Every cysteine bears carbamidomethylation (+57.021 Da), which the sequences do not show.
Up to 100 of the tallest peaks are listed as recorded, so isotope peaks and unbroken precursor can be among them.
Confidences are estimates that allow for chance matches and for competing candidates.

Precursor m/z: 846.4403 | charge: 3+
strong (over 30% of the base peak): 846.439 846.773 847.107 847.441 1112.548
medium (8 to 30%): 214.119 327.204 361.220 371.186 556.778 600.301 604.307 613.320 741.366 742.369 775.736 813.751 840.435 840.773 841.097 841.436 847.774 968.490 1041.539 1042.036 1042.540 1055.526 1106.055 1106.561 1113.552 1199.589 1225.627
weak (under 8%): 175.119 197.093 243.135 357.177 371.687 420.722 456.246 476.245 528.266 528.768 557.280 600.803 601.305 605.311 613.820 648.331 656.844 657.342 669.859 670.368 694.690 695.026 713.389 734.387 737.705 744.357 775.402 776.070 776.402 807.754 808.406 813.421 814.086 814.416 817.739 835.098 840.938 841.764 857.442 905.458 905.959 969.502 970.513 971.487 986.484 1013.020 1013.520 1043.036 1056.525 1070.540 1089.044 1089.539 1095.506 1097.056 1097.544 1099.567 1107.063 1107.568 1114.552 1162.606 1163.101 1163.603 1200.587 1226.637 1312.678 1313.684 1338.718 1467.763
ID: VNLEGSKENVELLGSQVHQDSVR
Certainty: 0.99
Chemical formula: C106H177N33O39
Cleavages seen: 21 of 22
Source protein: Transmembrane protein 44 (TMEM44, Q2T9K0)
Residues: 445-467
Protein's organism: Homo sapiens
Measured neutral mass: 2536.299 Da
Labelled peaks:
  175.119 y1
  361.220 y3
  476.245 y4
  604.307 y5
  741.366 y6
  371.186 y6 2+
  840.435 y7
  420.722 y7 2+
  968.490 y8
  1055.526 y9
  528.266 y9 2+
  1112.548 y10
  556.778 y10 2+
  1225.627 y11
  613.320 y11 2+
  1338.718 y12
  669.859 y12 2+
  1467.763 y13
  734.387 y13 2+
  905.458 y16 2+
  1013.020 y18 2+
  1041.539 y19 2+
  1106.055 y20 2+
  737.705 y20 3+
  1162.606 y21 2+
  813.421 y22 3+
  214.119 b2
  327.204 b3
  456.246 b4
  600.301 b6
  857.442 b8
  971.487 b9
  1070.540 b10
  1199.589 b11
  1312.678 b12
  656.844 b12 2+
  713.389 b13 2+
  1089.044 b20 2+
  775.402 y14-NH3 2+
  1097.056 y20-H2O 2+
  197.093 b2-NH3
  648.331 b12-NH3 2+
  846.439 precursor 3+
  243.135 internal-LE
  357.177 internal-NLE
  371.687 y6 2+ isotope
  528.768 y9 2+ isotope
  557.280 y10 2+ isotope
  601.305 b6 isotope
  605.311 y5 isotope
  613.820 y11 2+ isotope
  657.342 b12 2+ isotope
  742.369 y6 isotope
  813.751 y22 3+ isotope
  814.086 y22 3+ 2nd isotope
  814.416 y22 3+ 3rd isotope
  846.773 precursor 3+ isotope
  847.107 precursor 3+ 2nd isotope
  847.441 precursor 3+ 3rd isotope
  905.959 y16 2+ isotope
  969.502 y8 isotope
  970.513 y8 2nd isotope
  1013.520 y18 2+ isotope
  1042.036 y19 2+ isotope
  1042.540 y19 2+ 2nd isotope
  1043.036 y19 2+ 3rd isotope
  1056.525 y9 isotope
  1089.539 b20 2+ isotope
  1106.561 y20 2+ isotope
  1107.063 y20 2+ 2nd isotope
  1107.568 y20 2+ 3rd isotope
  1113.552 y10 isotope
  1114.552 y10 2nd isotope
  1163.101 y21 2+ isotope
  1163.603 y21 2+ 2nd isotope
  1200.587 b11 isotope
  1226.637 y11 isotope
  1313.684 b12 isotope

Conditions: Source species: Homo sapiens. Fragmentation was done with HCD.